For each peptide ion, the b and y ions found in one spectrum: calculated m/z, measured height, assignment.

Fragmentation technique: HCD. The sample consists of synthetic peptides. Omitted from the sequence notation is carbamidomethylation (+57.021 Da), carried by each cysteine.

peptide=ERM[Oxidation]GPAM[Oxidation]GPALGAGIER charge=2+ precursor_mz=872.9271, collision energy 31
175.119	100	y1+
286.151	22	b2+
304.162	7	y2+
433.186	6	b3+
474.267	10	y4+
544.282	5	y11++
545.304	9	y5+
600.779	3	b12++
602.326	23	y6+
628.327	12	y13++
656.838	12	y14++
664.808	8	b14++
715.410	11	y7+
721.350	8	b15++
808.406	43	y16++
883.500	28	y9+
940.521	41	y10+
1087.556	8	y11+
1312.668	11	y14+
1459.703	5	y15+
1570.735	9	b16+

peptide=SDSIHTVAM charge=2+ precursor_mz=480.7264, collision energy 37
150.058	100	y1+
203.066	23	b2+
221.095	31	y2+
290.098	7	b3+
421.212	14	y4+
540.241	22	b5+
558.270	5	y5+
641.289	20	b6+
740.357	8	b7+

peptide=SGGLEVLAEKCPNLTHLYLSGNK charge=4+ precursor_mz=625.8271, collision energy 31
145.061	66	b2+
147.113	30	y1+
202.082	59	b3+
261.156	10	y2+
315.166	23	b4+
318.177	9	y3+
405.209	19	y4+
444.209	21	b5+
466.253	29	y8++
516.777	13	y9++
518.293	15	y5+
543.277	13	b6+
591.970	11	y15+++
615.649	44	y16+++
621.313	23	b12++
630.341	6	y11++
653.344	100	y17+++
656.361	8	b7+
678.867	42	y12++
681.357	40	y6+
686.366	67	y18+++
729.381	92	y19+++
734.877	11	b14++
758.882	35	y13++
767.075	12	y20+++
785.398	7	b22+++
785.401	7	b15++
786.083	67	y21+++
794.441	35	y7+
805.090	39	y22+++
822.930	22	y14++
887.451	28	y15++
922.970	47	y16++
931.500	22	y8+
979.512	37	y17++
1032.547	17	y9+
1356.727	13	y12+

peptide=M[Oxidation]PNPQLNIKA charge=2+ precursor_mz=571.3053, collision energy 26
218.150	55	y2+
245.095	47	b2+
331.234	15	y3+
359.138	34	b3+
392.240	10	y7++
445.277	23	y4+
449.261	19	y8++
497.788	17	y9++
526.781	6	b9++
558.361	18	y5+
584.250	12	b5+
686.420	5	y6+
697.334	15	b6+
783.472	100	y7+
811.377	32	b7+
897.515	32	y8+
924.461	59	b8+
994.568	17	y9+

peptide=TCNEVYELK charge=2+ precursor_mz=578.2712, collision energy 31
147.113	34	y1+
260.197	36	y2+
262.086	60	b2+
376.129	6	b3+
389.239	14	y3+
505.171	15	b4+
527.747	26	y8++
552.303	47	y4+
651.371	29	y5+
780.414	31	y6+
894.457	100	y7+
1054.487	9	y8+

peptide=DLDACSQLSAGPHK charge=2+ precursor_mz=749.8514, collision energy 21
147.113	40	y1+
229.118	32	b2+
344.145	66	b3+
415.182	47	b4+
438.246	45	y4+
509.283	25	y5+
575.213	30	b5+
578.282	83	y11++
596.315	69	y6+
635.796	100	y12++
709.399	32	y7+
903.388	43	b8+
924.490	86	y9+
1084.520	51	y10+

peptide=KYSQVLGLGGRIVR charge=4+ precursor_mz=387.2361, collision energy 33
175.119	20	y1+
254.132	2	b4++
274.187	8	y2+
292.166	3	b2+
300.701	1	y5++
329.211	12	y6++
360.208	1	b6++
385.753	8	y7++
387.271	30	y3+
414.264	100	y8++
470.806	41	y9++
507.256	8	b4+
520.340	4	y10++
584.370	1	y11++
606.325	9	b5+
657.415	1	y6+

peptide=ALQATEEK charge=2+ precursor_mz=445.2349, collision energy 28
147.113	29	y1+
185.128	47	b2+
276.155	10	y2+
353.174	12	y6++
409.716	7	y7++
506.246	24	y4+
577.283	59	y5+
705.341	100	y6+

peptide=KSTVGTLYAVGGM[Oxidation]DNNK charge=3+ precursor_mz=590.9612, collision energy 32
147.113	3	y1+
261.156	6	y2+
317.182	1	b3+
319.134	4	y5++
344.205	1	b7++
347.645	3	y6++
375.199	8	y3+
376.156	5	y7++
416.250	2	b4+
425.690	9	y8++
425.737	2	b8++
461.256	2	b9++
473.272	2	b5+
490.226	8	y4+
539.301	1	b11++
574.320	9	b6+
637.261	4	y5+
687.404	39	b7+
694.282	20	y6+
751.304	100	y7+
850.372	13	y8+
850.467	22	b8+
921.504	49	b9+
1084.473	2	y10+

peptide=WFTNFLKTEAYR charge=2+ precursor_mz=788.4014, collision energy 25
175.119	12	y1+
334.155	24	b2+
338.182	5	y2+
409.219	18	y3+
435.203	12	b3+
514.282	3	y8++
538.262	12	y4+
549.246	5	b4+
571.304	18	y9++
621.828	100	y10++
639.310	45	y5+
695.362	52	y11++
696.314	16	b5+
701.346	2	b11++
767.405	51	y6+
809.398	12	b6+
880.489	42	y7+
937.493	5	b7+
1027.557	24	y8+
1038.541	4	b8+
1141.600	23	y9+
1167.583	6	b9+
1238.620	3	b10+
1242.648	51	y10+
1389.716	6	y11+
1401.684	5	b11+